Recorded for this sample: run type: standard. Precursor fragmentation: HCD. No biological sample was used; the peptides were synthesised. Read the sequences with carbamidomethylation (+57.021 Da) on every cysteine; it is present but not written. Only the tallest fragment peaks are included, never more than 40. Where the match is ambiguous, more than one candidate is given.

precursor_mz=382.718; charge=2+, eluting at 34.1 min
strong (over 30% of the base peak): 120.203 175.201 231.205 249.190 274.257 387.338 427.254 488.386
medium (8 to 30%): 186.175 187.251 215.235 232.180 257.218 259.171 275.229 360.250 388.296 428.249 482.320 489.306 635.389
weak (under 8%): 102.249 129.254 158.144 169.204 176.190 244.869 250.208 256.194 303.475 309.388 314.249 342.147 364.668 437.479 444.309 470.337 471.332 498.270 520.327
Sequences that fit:
1. EFTLVR	60%
Matched peaks: 635.389 y5